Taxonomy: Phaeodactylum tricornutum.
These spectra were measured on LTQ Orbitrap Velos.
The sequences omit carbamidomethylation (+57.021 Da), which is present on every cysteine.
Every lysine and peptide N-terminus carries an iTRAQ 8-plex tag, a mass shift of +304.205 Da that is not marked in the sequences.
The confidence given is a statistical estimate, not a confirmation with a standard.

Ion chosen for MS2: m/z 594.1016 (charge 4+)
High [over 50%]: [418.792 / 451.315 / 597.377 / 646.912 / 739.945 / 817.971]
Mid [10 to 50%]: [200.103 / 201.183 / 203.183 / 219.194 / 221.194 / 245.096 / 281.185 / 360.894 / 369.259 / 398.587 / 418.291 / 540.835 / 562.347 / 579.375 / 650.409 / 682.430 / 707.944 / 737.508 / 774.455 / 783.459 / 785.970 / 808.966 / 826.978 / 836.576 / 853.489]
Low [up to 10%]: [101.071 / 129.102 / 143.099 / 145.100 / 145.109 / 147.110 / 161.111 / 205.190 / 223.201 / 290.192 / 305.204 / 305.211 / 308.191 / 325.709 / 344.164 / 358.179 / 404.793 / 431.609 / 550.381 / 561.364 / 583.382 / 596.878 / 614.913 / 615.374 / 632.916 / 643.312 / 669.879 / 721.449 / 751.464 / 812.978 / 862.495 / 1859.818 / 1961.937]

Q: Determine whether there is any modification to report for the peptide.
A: Yes, this peptide carries oxidation on M4.

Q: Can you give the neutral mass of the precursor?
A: M = (m/z − 1.00728) × 4 = 2372.377 Da.

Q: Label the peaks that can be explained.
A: 451.315 = y1; 579.375 = y2; 290.192 = y2++; 650.409 = y3; 325.709 = y3++; 721.449 = y4; 737.508 = b1; 369.259 = b1++; 836.576 = b2; 418.792 = b2++; 540.835 = b4++; 597.377 = b5++; 646.912 = b6++; 682.430 = b7++; 739.945 = b8++; 783.459 = b9++; 826.978 = b10++; 862.495 = b11++; 561.364 = y2-H2O; 562.347 = y2-NH3; 774.455 = b9-H2O++; 817.971 = b10-H2O++; 853.489 = b11-H2O++; 200.103 = int(AQ); 245.096 = int(PM[Oxidation]); 344.164 = int(VPM[Oxidation]); 358.179 = int(PM[Oxidation]L); 643.312 = int(PM[Oxidation]LVAD); 101.071 = imm Q; 305.211 = tag ion

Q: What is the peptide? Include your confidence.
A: {"KVPM[Oxidation]LVADSSAAQK": "85%", "KVP[Oxidation]MLVADSSAAQK": "10%"}

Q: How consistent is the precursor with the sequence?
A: -3.9 ppm, based on a calculated m/z of 594.1039.

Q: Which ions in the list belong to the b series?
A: b1, b2, b4, b5, b6, b7, b8, b9, b10 and b11.

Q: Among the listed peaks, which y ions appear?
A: y1, y2, y3 and y4.

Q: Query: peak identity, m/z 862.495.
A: At m/z 862.495: b11++, corresponding to the first 11 residues (KVPMLVADSSA), charge 2+.